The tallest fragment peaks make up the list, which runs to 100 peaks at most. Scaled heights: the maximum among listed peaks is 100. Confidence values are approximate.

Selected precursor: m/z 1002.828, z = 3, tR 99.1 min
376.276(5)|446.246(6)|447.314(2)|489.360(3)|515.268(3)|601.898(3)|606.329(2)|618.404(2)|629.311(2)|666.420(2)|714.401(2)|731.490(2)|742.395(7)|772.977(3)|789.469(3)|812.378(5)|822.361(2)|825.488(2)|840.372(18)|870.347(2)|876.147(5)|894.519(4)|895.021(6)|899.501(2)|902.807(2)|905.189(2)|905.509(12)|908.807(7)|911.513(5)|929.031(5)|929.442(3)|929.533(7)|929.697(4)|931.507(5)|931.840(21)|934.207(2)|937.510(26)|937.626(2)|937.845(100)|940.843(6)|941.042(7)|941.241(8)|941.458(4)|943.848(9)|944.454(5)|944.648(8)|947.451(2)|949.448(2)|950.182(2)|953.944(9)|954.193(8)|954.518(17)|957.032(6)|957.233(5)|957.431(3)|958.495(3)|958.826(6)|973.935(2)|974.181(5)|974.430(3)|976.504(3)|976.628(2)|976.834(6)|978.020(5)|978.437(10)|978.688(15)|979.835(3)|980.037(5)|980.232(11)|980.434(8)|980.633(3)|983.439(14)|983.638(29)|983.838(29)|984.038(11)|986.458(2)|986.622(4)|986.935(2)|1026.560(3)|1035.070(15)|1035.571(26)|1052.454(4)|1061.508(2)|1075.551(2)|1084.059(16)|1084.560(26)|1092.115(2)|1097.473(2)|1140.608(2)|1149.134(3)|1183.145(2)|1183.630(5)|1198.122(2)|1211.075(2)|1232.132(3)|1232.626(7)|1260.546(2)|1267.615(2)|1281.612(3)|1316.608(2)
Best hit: (tmt)-TDS(ph)NIPDS(ph)NENVENK(tmt)IEIK(tmt)
P(correct): 0.99
Other contenders: none
Calculated monoisotopic mass: 3005.4604 Da
Matched intensity: 27%
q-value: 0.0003
Source protein: Uncharacterized protein (PF3D7_1013200, Q8IJR3)
Residues: 80-98
Organism: Plasmodium falciparum
Residues whose order the peaks leave open: T1-D2, S3-N4, P6-D7, N9-E10, N11-V12, N14-K15
Fragment annotation: 376.276 (y1+); 489.360 (y2+); 618.404 (y3+); 731.490 (y4+); 601.898 (y6++); 666.420 (y7++); 772.977 (y9++); 894.519 (y11++); 978.020 (y12++); 1084.059 (y14++); 1140.608 (y15++); 446.246 (b2+); 840.372 (b5+); 1052.454 (b7+); 929.031 (y12-H3PO4++); 1035.070 (y14-H3PO4++); 1075.551 (y14-NH3++); 1232.132 (y17-H3PO4++); 515.268 (b3-H3PO4+); 629.311 (b4-H3PO4+); 742.395 (b5-H3PO4+); 822.361 (b5-H2O+); 812.378 (a5+); 895.021 (y11++ isotope); 929.533 (y12-H3PO4++ isotope); 1035.571 (y14-H3PO4++ isotope); 1084.560 (y14++ isotope); 1232.626 (y17-H3PO4++ isotope)

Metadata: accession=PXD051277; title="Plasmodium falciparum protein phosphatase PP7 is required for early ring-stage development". The specimen is from Plasmodium falciparum 3D7. Sample conditions: strain: 3D7 DiCre PP7-HA:loxP; material: schizonts (saponin-lysed parasite pellet); medium: RPMI 1640 with Albumax II in human erythrocytes; extract: SMOAC phosphopeptide enrichment, basic reversed-phase fractionation; tmt channels: vehicle (DMSO) vs rapamycin-induced PP7 disruption, 5 each; fraction: fraction 4. Proteolysis was carried out with trypsin. Instrument: Orbitrap Eclipse, CID.